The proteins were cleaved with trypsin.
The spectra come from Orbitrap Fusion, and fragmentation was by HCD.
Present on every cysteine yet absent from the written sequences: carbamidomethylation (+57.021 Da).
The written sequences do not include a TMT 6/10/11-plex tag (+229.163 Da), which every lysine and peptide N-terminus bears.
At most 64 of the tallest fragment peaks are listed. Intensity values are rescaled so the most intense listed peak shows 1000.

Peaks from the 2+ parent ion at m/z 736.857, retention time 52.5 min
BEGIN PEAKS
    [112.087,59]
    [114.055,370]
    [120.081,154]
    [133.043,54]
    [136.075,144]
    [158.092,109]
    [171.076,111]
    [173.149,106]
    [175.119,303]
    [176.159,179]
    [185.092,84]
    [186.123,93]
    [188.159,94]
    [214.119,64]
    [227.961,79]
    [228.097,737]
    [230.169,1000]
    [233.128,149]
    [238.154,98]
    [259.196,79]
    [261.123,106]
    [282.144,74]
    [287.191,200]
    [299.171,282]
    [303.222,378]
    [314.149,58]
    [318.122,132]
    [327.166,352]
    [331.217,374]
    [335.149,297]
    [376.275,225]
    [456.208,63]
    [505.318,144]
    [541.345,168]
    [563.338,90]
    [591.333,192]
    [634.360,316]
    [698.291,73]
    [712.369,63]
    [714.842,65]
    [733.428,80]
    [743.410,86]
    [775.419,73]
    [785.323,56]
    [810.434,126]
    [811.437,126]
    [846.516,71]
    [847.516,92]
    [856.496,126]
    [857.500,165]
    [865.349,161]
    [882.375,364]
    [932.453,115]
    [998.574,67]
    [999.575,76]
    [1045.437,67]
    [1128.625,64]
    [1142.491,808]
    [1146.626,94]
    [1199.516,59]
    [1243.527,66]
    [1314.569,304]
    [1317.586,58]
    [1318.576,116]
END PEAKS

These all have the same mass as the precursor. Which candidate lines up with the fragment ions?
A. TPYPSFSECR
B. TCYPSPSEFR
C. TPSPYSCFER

TPYPSFSECR, labeled A.

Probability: 0.99
Fragment matches: 175.12 -> y1, 335.15 -> y2, 698.29 -> y5, 785.32 -> y6, 882.38 -> y7, 1045.44 -> y8, 1142.49 -> y9, 331.22 -> b1, 591.33 -> b3, 775.42 -> b5, 158.09 -> y1-NH3, 318.12 -> y2-NH3, 865.35 -> y7-NH3, 303.22 -> a1, 563.34 -> a3, 112.09 -> Imm-R-NH3, 120.08 -> Imm-F, 133.04 -> Imm-C(cam), 136.08 -> Imm-Y, 230.17 -> cleaved tag